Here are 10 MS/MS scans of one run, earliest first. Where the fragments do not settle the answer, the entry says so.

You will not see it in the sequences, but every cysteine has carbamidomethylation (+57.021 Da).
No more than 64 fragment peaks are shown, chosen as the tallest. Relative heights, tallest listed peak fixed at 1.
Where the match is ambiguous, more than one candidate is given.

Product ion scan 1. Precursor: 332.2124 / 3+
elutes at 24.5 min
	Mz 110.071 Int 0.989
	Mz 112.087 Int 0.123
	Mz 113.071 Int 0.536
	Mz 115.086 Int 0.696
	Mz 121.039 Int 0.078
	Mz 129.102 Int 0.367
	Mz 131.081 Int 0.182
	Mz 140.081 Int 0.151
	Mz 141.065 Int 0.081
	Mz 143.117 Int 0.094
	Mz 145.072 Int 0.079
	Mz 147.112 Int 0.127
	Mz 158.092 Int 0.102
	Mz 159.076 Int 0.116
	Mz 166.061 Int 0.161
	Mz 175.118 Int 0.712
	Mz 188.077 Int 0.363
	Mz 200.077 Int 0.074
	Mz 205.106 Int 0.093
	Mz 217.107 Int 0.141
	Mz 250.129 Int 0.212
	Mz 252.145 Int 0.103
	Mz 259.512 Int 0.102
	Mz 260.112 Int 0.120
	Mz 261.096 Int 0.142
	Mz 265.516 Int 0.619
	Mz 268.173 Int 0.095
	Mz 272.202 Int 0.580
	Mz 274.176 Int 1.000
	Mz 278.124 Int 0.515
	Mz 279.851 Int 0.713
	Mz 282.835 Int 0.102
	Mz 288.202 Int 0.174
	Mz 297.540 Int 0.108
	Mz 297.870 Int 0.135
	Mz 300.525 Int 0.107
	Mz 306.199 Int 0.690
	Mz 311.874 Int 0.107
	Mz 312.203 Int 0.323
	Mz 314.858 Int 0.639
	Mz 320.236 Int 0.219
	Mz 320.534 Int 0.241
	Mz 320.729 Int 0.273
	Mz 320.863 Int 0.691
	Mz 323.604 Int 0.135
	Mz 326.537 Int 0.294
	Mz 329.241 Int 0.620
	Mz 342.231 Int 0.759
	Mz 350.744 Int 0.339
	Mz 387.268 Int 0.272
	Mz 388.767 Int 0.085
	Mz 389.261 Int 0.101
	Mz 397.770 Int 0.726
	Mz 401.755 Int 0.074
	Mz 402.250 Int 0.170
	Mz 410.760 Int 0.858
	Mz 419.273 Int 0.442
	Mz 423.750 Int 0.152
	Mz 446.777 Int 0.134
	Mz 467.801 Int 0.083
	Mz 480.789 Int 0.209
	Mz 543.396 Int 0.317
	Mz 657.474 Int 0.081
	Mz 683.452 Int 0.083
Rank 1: not identified

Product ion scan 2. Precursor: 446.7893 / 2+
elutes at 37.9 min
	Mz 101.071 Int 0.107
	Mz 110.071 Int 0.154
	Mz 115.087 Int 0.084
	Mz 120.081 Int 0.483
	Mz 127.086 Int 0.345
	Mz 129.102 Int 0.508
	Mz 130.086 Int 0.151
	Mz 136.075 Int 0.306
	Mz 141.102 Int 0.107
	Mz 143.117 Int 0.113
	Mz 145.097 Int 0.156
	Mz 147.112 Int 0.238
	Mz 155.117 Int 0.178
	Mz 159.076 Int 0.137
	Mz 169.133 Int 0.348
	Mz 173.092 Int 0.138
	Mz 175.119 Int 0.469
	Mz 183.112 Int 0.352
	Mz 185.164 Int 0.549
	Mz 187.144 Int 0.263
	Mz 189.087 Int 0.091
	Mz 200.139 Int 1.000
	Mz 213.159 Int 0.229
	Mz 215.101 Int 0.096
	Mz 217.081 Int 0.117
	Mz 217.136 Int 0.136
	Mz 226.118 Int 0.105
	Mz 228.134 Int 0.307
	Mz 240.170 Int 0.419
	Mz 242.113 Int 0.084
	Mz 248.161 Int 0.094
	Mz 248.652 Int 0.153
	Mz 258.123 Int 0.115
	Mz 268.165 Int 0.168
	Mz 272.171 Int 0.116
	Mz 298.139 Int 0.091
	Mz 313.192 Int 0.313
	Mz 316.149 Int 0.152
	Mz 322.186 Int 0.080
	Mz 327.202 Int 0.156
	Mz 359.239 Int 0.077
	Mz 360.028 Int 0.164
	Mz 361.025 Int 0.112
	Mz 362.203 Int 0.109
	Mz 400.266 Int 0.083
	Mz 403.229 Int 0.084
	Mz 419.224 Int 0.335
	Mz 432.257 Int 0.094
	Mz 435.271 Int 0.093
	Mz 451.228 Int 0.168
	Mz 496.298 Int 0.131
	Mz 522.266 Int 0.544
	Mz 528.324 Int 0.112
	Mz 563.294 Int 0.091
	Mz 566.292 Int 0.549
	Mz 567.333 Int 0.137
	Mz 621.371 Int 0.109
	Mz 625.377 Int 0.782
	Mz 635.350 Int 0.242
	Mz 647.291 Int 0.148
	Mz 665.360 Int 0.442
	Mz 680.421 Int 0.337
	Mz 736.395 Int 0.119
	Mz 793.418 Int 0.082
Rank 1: LVLAHLAR
Confidence: 99%
Annotation: 110.071 (imm H), 175.119 (y1), 185.164 (a2), 213.159 (b2), 248.652 (y4²⁺), 359.239 (y3), 496.298 (y4), 567.333 (y5), 680.421 (y6)
Probably co-isolated: TGTLAFER, 2+, precursor 447.74. Ions: 159.076 (b2), 451.228 (y3), 522.266 (y4), 635.350 (y5), 736.395 (y6), 793.418 (y7)

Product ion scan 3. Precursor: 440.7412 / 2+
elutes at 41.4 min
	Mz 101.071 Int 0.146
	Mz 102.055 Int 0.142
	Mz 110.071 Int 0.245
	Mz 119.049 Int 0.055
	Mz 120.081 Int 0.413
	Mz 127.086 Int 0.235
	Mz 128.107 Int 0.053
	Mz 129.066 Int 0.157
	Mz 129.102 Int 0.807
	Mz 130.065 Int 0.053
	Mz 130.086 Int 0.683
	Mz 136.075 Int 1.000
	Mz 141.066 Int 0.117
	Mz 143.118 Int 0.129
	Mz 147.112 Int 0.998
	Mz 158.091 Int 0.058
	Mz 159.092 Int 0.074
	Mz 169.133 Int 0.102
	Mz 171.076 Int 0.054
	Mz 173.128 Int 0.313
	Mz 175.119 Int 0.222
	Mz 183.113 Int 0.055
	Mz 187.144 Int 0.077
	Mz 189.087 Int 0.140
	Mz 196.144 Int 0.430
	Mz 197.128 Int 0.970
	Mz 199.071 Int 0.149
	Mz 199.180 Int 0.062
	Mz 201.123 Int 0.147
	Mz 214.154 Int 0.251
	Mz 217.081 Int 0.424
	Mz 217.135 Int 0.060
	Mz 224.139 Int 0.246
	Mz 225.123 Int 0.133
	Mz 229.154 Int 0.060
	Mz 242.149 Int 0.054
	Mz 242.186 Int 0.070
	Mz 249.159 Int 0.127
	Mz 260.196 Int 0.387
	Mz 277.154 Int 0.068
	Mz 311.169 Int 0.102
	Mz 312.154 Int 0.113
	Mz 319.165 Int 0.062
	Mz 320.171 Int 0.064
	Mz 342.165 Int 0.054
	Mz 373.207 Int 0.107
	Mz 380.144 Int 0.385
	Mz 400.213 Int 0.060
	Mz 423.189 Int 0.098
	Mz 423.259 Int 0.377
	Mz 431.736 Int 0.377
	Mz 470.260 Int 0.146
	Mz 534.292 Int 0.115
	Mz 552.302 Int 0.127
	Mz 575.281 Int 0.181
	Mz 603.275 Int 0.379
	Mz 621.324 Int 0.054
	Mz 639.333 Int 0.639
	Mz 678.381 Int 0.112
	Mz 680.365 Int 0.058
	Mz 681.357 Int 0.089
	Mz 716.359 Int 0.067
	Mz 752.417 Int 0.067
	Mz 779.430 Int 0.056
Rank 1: QLSEYLK
Confidence: 99%
Annotation: 101.071 (a1), 102.055 (imm E), 129.102 (y1-H2O), 130.086 (y1-NH3), 136.075 (imm Y), 147.112 (y1), 173.128 (internal LS-CO), 183.113 (internal LS-H2O), 189.087 (internal SE-CO), 199.071 (internal SE-H2O), 201.123 (internal LS), 214.154 (a2), 217.081 (internal SE), 224.139 (b2-H2O), 225.123 (b2-NH3), 242.149 (b2), 242.186 (y2-H2O), 249.159 (internal YL-CO), 260.196 (y2), 277.154 (internal YL), 311.169 (b3-H2O), 312.154 (b3-NH3), 320.171 (y5²⁺), 380.144 (internal SEY), 423.259 (y3), 431.736 (precursor-H2O²⁺), 534.292 (y4-H2O), 552.302 (y4), 603.275 (b5-H2O), 621.324 (y5-H2O), 639.333 (y5), 716.359 (b6-H2O), 752.417 (y6)

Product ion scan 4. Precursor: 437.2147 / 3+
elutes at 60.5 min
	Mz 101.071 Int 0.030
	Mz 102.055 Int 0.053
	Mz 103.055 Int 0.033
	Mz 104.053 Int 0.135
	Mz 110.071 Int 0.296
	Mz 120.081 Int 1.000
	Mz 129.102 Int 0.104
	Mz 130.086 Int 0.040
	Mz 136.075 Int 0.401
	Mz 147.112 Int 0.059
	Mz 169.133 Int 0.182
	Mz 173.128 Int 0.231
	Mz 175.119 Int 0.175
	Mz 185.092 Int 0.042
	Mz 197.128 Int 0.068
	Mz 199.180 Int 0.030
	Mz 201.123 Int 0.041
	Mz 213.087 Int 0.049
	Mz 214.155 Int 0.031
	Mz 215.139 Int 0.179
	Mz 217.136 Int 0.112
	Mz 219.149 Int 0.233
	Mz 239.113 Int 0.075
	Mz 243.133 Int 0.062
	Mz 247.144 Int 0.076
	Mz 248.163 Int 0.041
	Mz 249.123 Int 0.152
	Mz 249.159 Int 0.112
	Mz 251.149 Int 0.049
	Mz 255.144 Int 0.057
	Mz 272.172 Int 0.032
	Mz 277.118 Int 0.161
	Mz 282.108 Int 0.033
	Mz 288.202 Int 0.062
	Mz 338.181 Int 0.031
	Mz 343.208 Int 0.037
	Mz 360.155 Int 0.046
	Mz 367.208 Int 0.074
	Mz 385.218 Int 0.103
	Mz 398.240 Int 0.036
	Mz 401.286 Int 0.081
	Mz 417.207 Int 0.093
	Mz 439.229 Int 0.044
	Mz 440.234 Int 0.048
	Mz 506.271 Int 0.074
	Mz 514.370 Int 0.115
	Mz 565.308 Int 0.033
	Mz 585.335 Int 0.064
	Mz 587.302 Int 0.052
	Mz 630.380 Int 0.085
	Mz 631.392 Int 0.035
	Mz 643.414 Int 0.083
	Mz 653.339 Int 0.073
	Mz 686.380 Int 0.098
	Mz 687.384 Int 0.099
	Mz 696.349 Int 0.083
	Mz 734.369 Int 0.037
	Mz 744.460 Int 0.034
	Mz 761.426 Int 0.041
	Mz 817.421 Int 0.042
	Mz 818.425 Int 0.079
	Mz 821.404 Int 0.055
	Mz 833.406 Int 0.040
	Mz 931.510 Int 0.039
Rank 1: YLDPSFFQHR
Confidence: 70%
Annotation: 101.071 (imm Q), 110.071 (imm H), 120.081 (imm F), 136.075 (imm Y), 175.119 (y1), 249.159 (a2), 440.234 (y3), 587.302 (y4), 734.369 (y5), 821.404 (y6)
Probably co-isolated: VFELMTSLHTK, 3+, precursor 435.90. Ions: 147.112 (y1), 247.144 (b2), 385.218 (y3), 585.335 (y5), 686.380 (y6), 817.421 (y7)

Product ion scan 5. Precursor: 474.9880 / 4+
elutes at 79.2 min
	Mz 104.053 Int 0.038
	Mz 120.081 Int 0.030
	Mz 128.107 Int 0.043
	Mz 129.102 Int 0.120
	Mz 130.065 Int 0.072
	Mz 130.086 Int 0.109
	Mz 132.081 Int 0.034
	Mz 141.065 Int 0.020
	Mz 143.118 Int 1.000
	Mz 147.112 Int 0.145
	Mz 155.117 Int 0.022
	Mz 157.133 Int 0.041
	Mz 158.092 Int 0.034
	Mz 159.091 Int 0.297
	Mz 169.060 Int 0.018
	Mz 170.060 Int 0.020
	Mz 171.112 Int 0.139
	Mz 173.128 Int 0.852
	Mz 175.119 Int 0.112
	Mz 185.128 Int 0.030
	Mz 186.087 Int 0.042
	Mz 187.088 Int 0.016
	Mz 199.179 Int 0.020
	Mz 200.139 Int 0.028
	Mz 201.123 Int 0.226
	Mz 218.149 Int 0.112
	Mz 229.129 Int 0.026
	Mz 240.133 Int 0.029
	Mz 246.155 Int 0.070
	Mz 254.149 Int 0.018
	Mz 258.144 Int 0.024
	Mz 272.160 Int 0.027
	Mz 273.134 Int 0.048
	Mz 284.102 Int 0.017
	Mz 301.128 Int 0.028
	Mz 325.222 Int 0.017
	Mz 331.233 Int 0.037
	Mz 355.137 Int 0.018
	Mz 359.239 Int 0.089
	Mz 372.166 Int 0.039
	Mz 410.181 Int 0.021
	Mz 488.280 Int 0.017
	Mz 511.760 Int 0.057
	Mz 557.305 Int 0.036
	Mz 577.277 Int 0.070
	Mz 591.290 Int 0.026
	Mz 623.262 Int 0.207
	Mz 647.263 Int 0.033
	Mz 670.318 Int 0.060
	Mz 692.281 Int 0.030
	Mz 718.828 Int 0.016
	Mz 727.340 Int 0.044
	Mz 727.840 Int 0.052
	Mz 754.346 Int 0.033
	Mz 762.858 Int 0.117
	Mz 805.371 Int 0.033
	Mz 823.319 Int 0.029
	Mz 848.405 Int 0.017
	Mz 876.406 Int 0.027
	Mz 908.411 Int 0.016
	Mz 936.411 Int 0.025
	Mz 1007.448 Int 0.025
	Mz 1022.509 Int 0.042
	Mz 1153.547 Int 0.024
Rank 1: none found

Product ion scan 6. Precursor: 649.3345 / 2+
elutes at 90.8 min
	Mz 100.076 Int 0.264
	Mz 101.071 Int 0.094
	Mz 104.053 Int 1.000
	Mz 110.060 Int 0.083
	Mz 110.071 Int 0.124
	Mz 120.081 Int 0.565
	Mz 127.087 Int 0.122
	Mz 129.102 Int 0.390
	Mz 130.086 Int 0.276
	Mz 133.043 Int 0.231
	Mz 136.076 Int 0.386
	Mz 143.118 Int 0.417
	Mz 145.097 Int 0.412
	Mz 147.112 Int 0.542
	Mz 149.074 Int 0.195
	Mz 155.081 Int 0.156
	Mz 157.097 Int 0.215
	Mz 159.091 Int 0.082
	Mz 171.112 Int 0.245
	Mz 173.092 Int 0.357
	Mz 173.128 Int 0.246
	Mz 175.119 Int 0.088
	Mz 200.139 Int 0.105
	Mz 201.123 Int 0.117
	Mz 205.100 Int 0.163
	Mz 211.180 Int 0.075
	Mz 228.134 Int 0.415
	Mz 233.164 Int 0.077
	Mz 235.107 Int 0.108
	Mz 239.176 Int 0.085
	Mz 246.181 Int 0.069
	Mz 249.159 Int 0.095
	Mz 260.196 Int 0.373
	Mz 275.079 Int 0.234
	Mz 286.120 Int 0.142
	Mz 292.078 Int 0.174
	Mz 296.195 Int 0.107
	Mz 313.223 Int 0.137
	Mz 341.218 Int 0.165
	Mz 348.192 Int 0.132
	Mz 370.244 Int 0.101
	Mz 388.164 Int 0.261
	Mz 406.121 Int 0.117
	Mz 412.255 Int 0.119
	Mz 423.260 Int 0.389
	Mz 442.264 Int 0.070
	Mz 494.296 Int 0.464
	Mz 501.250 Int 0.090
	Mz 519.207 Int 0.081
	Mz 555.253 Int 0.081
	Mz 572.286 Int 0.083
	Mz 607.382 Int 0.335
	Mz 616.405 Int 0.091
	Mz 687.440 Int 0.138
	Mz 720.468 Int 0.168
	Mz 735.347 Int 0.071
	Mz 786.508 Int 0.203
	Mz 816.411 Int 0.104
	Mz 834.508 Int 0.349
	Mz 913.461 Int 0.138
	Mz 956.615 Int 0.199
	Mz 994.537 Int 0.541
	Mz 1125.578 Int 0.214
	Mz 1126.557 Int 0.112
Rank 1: ATMCNLLAYLK
Confidence: 99%
Annotation: 104.053 (imm M), 129.102 (y1-H2O), 130.086 (y1-NH3), 133.043 (imm C(cam)), 136.076 (imm Y), 145.097 (a2), 147.112 (y1), 155.081 (b2-H2O), 173.092 (b2), 200.139 (internal NL-CO), 228.134 (internal NL), 235.107 (internal AY), 260.196 (y2), 275.079 (internal CN), 286.120 (b3-H2O), 292.078 (internal MC), 341.218 (internal NLL), 348.192 (internal LAY), 388.164 (internal CNL), 406.121 (internal MCN), 412.255 (internal NLLA), 423.260 (y3), 494.296 (y4), 501.250 (internal CNLL), 519.207 (internal MCNL), 607.382 (y5), 720.468 (y6), 834.508 (y7), 994.537 (y8), 1125.578 (y9)

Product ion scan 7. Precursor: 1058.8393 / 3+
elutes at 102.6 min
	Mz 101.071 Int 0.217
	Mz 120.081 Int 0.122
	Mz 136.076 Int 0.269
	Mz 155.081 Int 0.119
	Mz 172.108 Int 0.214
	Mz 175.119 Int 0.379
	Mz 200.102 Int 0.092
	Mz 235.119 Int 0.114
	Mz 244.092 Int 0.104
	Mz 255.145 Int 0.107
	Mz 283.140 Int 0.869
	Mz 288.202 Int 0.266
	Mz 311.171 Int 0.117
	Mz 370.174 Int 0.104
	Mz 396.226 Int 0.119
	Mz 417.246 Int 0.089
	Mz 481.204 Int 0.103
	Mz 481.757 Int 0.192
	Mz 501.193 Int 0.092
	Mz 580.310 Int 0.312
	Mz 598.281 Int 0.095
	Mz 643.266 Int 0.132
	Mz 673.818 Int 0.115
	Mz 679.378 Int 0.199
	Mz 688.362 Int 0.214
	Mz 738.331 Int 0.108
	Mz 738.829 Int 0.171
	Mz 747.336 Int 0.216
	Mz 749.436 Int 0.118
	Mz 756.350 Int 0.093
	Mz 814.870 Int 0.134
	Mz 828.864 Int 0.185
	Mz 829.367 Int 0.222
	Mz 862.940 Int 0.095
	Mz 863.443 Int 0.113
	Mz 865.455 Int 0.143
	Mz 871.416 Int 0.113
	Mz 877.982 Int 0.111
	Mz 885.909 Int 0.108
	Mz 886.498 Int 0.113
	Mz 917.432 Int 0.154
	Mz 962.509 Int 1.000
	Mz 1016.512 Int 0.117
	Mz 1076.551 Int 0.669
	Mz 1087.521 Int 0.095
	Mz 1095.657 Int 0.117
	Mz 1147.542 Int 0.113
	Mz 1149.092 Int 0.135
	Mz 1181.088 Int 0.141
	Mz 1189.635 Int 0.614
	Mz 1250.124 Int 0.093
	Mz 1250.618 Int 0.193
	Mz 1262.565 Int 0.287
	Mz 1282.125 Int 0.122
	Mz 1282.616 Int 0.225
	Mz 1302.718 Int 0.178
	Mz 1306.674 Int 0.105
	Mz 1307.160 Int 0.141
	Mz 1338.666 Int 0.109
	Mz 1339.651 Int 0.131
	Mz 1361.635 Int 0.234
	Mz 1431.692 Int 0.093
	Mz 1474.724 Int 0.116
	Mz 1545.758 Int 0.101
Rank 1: ESPGQLSDYRVENSM(+15.99)YIINPWVYLER
Confidence: 98%
Annotation: 101.071 (imm Q), 136.076 (imm Y), 155.081 (internal PG), 175.119 (y1), 244.092 (internal EN), 283.140 (internal PGQ), 370.174 (internal SPGQ), 396.226 (internal PGQL), 417.246 (y3), 481.204 (b5-H2O), 481.757 (y7²⁺), 580.310 (y4), 598.281 (internal PGQLSD), 679.378 (y5), 865.455 (y6), 962.509 (y7), 1076.551 (y8), 1149.092 (y18-CH4SO²⁺), 1181.088 (y18²⁺), 1189.635 (y9), 1250.124 (y20-CH4SO²⁺), 1250.618 (y20-CH4SO²⁺ M+1), 1282.125 (y20²⁺), 1282.616 (y20²⁺ M+1), 1302.718 (y10), 1338.666 (y21²⁺), 1361.635 (b12)

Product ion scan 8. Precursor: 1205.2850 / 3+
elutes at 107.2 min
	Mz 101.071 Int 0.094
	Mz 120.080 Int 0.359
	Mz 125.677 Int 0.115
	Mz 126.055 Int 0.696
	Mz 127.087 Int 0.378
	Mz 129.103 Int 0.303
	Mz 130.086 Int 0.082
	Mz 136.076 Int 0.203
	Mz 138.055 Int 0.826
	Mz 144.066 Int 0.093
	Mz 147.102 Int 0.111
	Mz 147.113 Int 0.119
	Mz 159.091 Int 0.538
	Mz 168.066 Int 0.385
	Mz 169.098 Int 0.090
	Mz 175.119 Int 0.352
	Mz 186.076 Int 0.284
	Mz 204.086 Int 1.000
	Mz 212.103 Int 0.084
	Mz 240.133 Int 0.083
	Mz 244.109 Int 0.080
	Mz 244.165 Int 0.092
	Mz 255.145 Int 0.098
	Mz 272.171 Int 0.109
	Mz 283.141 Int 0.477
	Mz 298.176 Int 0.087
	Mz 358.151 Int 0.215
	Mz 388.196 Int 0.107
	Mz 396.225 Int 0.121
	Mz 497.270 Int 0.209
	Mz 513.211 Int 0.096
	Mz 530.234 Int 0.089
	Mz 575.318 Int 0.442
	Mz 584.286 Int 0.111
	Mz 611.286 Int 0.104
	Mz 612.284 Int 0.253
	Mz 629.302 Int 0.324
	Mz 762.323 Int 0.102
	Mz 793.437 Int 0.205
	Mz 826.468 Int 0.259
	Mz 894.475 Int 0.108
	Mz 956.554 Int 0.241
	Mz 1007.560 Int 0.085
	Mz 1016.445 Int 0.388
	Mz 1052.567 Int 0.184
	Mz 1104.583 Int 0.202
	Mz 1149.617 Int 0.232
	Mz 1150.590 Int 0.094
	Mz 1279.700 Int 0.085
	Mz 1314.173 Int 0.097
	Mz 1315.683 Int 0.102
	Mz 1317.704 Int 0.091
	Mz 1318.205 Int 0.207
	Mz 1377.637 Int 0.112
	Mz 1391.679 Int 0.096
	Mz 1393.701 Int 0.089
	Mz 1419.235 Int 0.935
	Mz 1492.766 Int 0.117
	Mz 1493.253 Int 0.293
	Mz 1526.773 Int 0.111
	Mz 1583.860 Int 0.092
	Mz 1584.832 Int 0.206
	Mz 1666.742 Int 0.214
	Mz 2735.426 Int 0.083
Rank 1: no reliable match

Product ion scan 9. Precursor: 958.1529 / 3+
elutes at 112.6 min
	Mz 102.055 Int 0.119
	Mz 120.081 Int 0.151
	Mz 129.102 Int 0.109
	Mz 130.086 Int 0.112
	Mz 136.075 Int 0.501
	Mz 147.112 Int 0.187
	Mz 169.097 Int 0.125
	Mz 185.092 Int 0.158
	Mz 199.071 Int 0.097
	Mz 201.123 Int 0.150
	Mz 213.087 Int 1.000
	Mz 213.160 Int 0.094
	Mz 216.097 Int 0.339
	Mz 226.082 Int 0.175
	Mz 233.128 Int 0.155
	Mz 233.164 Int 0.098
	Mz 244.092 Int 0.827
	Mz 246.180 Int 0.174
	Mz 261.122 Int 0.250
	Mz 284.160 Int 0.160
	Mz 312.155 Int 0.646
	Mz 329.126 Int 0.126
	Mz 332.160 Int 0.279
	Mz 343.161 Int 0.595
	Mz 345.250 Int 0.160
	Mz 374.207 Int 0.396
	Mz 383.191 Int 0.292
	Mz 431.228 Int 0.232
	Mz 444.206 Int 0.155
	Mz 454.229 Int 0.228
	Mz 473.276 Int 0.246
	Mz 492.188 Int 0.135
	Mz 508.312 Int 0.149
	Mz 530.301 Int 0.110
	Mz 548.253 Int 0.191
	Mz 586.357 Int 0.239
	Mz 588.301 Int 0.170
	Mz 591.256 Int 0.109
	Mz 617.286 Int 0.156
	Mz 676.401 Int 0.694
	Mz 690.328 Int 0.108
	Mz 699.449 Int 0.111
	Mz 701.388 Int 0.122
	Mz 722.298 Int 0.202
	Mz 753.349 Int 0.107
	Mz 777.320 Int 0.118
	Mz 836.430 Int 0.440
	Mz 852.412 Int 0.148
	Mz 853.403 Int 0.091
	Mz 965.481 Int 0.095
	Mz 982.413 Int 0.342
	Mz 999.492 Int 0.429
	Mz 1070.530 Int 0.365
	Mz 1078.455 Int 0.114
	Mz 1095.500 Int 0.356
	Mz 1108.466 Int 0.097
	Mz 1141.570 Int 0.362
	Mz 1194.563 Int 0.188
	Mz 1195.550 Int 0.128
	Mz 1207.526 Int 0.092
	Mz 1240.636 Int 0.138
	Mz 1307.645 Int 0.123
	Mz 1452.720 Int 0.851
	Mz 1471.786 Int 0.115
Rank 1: NEVTYDPYLVLIPDVAAYCPAYVVK
Confidence: 99%
Annotation: 102.055 (imm E), 129.102 (y1-H2O), 130.086 (y1-NH3), 136.075 (imm Y), 147.112 (y1), 169.097 (internal PA), 185.092 (internal DP-CO), 201.123 (internal VT), 213.087 (internal DP), 213.160 (internal LV), 216.097 (a2), 226.082 (b2-H2O), 233.128 (internal PY-CO), 244.092 (b2), 246.180 (y2), 261.122 (internal PY), 312.155 (internal PDV), 329.126 (internal CPA), 332.160 (internal PAY), 343.161 (b3), 345.250 (y3), 374.207 (internal PYL), 383.191 (internal PDVA), 431.228 (internal PAYV), 444.206 (b4), 454.229 (internal PDVAA), 473.276 (internal PYLV), 492.188 (internal AYCP), 508.312 (y4), 586.357 (internal PYLVL), 676.401 (y6), 722.298 (b6), 836.430 (y7), 982.413 (b8), 999.492 (y8), 1070.530 (y9), 1095.500 (b9), 1141.570 (y10), 1194.563 (b10), 1240.636 (y11), 1307.645 (b11), 1452.720 (y13)

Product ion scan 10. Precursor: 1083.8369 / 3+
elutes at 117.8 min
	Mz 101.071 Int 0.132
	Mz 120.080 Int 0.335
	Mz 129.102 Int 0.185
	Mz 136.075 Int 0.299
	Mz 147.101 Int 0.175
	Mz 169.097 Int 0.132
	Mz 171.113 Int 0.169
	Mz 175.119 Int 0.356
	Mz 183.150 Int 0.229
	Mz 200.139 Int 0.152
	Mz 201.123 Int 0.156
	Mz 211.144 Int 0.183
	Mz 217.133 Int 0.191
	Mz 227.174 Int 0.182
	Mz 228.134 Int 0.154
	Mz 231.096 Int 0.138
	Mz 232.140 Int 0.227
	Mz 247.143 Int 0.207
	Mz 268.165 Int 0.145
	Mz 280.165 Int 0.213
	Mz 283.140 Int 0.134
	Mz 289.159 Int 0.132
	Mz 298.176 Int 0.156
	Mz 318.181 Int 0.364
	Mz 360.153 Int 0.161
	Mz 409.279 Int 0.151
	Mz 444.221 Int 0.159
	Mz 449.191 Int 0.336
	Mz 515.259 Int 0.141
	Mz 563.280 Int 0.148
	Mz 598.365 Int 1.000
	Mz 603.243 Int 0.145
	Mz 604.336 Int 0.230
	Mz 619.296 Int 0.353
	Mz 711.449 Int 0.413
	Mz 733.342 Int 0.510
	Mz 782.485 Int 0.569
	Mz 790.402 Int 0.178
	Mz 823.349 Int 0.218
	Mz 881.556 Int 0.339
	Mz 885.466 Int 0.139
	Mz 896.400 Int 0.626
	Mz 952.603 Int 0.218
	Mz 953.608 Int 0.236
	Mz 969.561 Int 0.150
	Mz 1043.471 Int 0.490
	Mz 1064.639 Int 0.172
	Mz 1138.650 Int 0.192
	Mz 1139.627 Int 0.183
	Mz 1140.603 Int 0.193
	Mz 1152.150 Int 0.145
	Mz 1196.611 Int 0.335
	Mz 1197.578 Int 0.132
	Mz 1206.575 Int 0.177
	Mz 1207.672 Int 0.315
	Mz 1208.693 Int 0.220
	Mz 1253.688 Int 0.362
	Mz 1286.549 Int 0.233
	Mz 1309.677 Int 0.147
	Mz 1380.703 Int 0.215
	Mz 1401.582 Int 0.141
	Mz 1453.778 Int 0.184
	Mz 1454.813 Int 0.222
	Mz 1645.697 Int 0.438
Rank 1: TAGYGINILGMDPLSTPFDNEFYNGLCNR
Confidence: 90%
Annotation: 120.080 (imm F), 136.075 (imm Y), 175.119 (y1), 280.165 (internal PLS-H2O), 289.159 (y2), 298.176 (internal PLS), 360.153 (internal PFD), 449.191 (y3), 563.280 (b6), 603.243 (internal PFDNE), 619.296 (y5), 733.342 (y6), 790.402 (b8), 823.349 (y13²⁺), 885.466 (b9-H2O), 896.400 (y7), 1043.471 (y8), 1206.575 (b12), 1286.549 (y10), 1401.582 (y11), 1645.697 (y13)

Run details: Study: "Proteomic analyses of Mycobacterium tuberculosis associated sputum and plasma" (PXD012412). Species in the dataset: Mycobacterium tuberculosis and Homo sapiens. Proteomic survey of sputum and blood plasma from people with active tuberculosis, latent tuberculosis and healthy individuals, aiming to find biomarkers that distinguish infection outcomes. Sample conditions: extract: FASP tryptic digest. Protein cleavage by trypsin. For these measurements the instrument was Q Exactive and fragmentation was done by HCD.